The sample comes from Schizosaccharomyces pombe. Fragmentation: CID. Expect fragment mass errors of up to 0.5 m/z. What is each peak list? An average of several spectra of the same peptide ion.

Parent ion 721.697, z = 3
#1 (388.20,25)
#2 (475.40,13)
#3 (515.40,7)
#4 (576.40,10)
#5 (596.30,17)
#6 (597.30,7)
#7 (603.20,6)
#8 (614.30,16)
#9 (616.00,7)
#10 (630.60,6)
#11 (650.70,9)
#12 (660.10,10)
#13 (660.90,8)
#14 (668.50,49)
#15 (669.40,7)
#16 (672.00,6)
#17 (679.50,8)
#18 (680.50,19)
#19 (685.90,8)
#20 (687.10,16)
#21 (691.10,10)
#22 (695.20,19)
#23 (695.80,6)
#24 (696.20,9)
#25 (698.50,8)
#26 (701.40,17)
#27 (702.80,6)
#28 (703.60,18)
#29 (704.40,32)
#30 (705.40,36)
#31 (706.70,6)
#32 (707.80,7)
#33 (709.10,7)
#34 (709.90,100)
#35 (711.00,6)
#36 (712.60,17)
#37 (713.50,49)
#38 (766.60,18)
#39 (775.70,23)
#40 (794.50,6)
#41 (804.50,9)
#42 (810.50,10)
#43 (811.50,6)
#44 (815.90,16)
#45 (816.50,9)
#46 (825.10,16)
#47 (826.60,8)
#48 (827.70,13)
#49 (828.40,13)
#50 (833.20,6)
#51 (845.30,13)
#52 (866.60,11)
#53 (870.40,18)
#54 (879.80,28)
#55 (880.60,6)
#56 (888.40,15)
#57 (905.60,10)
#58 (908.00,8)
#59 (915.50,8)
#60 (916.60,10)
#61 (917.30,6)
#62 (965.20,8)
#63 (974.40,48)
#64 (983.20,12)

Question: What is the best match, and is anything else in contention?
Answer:
* VVNTTVDVSQSQTVETSGPSK	99%

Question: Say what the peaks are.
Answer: 388.20 = y4 | 475.40 = y5 | 515.40 = b5 | 576.40 = y6 | 596.30 = b6-H2O | 614.30 = b6 | 668.50 = y13++ | 680.50 = b13++ | 705.40 = y7 | 775.70 = y15++ | 794.50 = b15++ | 804.50 = y8 | 810.50 = b8-H2O | 811.50 = b8-H2O iso1 | 825.10 = y16++ | 828.40 = b8 | 888.40 = b17++ or y9-NH3 | 905.60 = y9 | 915.50 = b9 | 983.20 = y19++

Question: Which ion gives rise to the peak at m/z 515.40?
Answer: mz=515.40; ion=b5; description=the first 5 residues (VVNTT), charge 1+

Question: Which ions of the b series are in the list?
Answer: b5, b6, b8, b9, b13 and b15.